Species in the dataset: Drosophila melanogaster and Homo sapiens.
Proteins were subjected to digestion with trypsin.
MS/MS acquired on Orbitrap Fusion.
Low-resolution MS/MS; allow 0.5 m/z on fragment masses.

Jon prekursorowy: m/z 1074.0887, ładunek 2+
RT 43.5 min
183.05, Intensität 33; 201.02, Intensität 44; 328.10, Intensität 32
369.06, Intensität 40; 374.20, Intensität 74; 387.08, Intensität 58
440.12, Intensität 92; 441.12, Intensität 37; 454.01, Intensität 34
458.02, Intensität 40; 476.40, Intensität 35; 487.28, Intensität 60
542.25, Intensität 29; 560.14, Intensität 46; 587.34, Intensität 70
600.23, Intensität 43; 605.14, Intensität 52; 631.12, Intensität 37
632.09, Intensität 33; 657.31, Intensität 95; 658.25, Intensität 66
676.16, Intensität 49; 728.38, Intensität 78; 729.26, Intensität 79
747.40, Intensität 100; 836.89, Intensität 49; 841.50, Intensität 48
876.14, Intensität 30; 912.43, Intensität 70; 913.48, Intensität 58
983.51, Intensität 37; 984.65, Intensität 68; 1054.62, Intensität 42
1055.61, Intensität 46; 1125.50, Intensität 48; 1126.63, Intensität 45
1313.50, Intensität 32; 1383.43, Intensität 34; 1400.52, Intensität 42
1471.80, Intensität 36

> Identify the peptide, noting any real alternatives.
SLADAFAASTSAAAAIAGLINLK, confident

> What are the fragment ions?
y3 +NLK 374.20, y4 +I 487.28, y5 +L 600.23, y6 +G 657.31, y7 +A 728.38, y8 +I 841.50, y9 +A 912.43, y10 +A 983.51, y11 +A 1054.62, y12 +A 1125.50, y14 +TS 1313.50, y15 +S 1400.52, y16 +A 1471.80, b2 +SL 201.02, b4 +AD 387.08, b5 +A 458.02, b6 +F 605.14, b7 +A 676.16, b8 +A 747.40, b2-H2O 183.05, b4-H2O 369.06, b5-H2O 440.12, b8-H2O 729.26, b5-H2O 13C 441.12

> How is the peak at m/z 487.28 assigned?
Peak at m/z 487.28, assigned y4: the last 4 residues (INLK), charge 1+.

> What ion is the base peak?
m/z 747.40 = b8; the first 8 residues (SLADAFAA), charge 1+.